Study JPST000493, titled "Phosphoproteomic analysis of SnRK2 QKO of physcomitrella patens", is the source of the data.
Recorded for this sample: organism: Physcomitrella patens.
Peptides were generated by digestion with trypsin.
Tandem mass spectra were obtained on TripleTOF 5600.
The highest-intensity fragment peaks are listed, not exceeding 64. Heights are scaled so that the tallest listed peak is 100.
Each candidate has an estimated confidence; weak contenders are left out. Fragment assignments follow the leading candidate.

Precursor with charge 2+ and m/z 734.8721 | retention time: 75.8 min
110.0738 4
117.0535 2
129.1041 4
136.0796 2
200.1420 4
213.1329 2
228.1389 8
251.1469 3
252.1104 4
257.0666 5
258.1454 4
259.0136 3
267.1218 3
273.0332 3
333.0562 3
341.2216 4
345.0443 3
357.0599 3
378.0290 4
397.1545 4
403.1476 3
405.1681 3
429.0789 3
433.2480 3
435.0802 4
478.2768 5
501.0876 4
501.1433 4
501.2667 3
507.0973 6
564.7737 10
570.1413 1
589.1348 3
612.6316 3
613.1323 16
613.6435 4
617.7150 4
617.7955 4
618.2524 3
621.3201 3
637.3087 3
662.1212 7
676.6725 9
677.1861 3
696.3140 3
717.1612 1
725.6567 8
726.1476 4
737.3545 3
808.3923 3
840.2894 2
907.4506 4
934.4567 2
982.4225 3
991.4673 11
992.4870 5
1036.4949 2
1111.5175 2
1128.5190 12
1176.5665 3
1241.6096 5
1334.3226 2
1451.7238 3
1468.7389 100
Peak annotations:
1468.7389: p
1128.5190: y11
991.4673: y10
564.7737: y11^2
1241.6096: y12
478.2768: b4
200.1420: a2
907.4506: b9
258.1454: y2-NH3
110.0738: Imm-H
341.2216: b3
433.2480: y4
808.3923: b8
621.3201: y12^2
737.3545: b7
1176.5665: b12-H2O
934.4567: y9
1036.4949: b10
1111.5175: y11-NH3
Proposed sequence: NIIHGSDAVESAQK
Confidence: 0.99
Other candidates: nothing close
Mods: none; Mass error: -1.4 ppm; Bond coverage: 8 of 13; Residues whose order the peaks leave open: N1-I2, S6-D7, S11-K14